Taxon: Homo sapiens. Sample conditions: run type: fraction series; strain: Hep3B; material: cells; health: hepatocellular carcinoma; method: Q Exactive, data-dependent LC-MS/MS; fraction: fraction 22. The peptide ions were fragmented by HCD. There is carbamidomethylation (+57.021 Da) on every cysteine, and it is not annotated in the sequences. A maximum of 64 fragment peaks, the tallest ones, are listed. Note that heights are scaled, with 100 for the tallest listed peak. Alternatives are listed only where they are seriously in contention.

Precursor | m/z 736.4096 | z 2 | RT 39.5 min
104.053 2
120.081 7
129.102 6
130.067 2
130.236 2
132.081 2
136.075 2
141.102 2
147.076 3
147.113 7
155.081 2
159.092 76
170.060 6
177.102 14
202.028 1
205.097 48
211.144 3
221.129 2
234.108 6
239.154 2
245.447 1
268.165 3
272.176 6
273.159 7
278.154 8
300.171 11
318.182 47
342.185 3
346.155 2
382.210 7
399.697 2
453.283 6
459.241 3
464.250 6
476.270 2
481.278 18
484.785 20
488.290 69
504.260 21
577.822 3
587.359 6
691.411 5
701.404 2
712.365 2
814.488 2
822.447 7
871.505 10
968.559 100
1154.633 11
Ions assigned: 104.053 is M immonium, 120.081 is F immonium, 129.102 is y1-H2O, 147.113 is y1, 155.081 is int(PG), 159.092 is W immonium, 177.102 is a2, 205.097 is b2, 211.144 is int(PL), 268.165 is int(PGL), 278.154 is y2, 300.171 is b3-H2O, 318.182 is b3, 342.185 is int(PLM), 382.210 is int(PGLN), 476.270 is y9-NH3(2+), 481.278 is int(PGLNV), 484.785 is y9(2+), 488.290 is y4, 504.260 is b4, 577.822 is y10(2+), 587.359 is y5, 701.404 is y6, 814.488 is y7, 871.505 is y8, 968.559 is y9, 1154.633 is y10
Suggested sequence: GFLWPGLNVPLMK, secure
Modifications: none
Formula: C72H110N16O15S
Monoisotopic mass: 1470.8057 Da
Bonds covered: 10 of 12
Measured neutral mass: 1470.805 Da
Order not shown by the fragments: G1-F2, P10-L11